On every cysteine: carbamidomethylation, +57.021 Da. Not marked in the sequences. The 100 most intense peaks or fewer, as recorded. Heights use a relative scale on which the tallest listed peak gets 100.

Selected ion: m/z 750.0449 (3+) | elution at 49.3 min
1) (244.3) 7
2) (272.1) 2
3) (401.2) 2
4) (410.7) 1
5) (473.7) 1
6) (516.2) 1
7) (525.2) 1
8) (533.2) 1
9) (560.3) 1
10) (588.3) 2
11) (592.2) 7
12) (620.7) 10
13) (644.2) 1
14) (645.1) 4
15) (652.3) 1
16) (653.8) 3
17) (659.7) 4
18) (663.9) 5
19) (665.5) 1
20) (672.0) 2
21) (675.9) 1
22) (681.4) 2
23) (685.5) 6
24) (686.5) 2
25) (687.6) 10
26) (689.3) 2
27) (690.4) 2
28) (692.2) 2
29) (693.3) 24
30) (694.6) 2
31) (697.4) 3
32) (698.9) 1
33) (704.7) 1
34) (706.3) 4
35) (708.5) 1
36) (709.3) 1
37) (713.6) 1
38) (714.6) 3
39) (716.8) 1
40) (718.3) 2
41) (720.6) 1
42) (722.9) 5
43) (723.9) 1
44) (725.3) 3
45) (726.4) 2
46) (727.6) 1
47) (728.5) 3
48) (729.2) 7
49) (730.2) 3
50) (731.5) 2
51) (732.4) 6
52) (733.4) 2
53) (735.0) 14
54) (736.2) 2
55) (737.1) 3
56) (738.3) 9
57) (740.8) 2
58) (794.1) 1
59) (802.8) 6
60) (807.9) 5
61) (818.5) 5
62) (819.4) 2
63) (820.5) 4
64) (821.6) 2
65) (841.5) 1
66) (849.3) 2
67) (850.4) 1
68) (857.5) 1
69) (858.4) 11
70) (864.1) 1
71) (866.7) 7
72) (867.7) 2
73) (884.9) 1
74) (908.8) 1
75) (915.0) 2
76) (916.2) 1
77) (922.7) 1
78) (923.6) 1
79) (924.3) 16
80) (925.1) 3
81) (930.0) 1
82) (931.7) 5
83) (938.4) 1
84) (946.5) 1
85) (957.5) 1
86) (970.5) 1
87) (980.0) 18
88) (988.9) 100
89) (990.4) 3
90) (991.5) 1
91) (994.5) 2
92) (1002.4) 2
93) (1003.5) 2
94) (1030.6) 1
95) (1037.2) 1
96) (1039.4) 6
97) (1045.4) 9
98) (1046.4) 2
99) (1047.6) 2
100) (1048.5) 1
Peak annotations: 244.3 a(3), 272.1 b(3), 620.7 y(12) 2+, 693.3 y(19) 3+, 694.6 y(13) 2+, 807.9 y(15) 2+, 820.5 y(8), 821.6 y(8) iso1, 858.4 y(16) 2+, 980.0 y(18)-H2O 2+, 988.9 y(18) 2+
Match: AVTNM[+15.9949]TLNFGPQ[+0.9840]HPAAHGVLR
Match confidence: 90%
Not ruled out: -
PTMs: oxidation on M5 and deamidation on Q12
Calculated mass: 2247.1219 Da
Explained intensity: 43%
Backbone bonds with an ion: 7 of 20
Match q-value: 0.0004
Species: Mus musculus
Precursor neutral mass: 2247.113 Da
Residues the ladder does not order: A1-V2, N4-M5, L7-N8, G10-H13, P14-R21

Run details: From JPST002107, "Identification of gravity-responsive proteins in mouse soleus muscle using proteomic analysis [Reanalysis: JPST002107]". The analysed material came from Mus musculus. Proteins were digested with trypsin. Peptides were fragmented with CID and the spectra were recorded on LTQ Orbitrap Elite. Fragment tolerance: 0.5 m/z.